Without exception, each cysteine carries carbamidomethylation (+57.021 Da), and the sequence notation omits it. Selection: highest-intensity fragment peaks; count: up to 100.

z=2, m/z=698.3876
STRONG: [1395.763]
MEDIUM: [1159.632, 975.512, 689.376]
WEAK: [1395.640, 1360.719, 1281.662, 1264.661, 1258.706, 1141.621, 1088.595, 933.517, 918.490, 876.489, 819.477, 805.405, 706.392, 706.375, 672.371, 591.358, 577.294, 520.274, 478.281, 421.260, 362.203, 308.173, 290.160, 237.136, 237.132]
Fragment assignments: y(3) +NTK at 362.20 | y(5) +GT at 520.27 | y(6) +G at 577.29 | y(8) +DI at 805.41 | y(9) +I at 918.49 | y(10) +G at 975.51 | y(11) +L at 1088.60 | y(12) +A at 1159.63 | y(13) +V at 1258.71 | b(2) +HV at 237.14 | b(3) +A at 308.17 | b(4) +L at 421.26 | b(5) +G at 478.28 | b(6) +I at 591.36 | b(7) +D at 706.39 | b(8) +I at 819.48 | b(9) +G at 876.49 | b(10) +G at 933.52 | y(7)-H2O at 672.37 | y(12)-H2O at 1141.62 | b(3)-H2O at 290.16 | p-H2O++ at 689.38 | p at 1395.76
Rank 1: HVALGIDIGGTNTK
Confidence: 99%
Theoretical neutral mass: 1394.7518 Da | Bonds covered: 11 of 13 | Order taken from the database: N12-K14

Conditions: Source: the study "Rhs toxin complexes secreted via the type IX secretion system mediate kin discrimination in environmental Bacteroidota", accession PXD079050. Taxon: Chryseobacterium nematophagum. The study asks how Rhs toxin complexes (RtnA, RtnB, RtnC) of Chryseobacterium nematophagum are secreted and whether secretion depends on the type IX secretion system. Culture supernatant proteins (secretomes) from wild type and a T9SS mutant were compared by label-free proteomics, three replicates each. The digest was prepared with trypsin. What were the spectra measured on? timsTOF HT.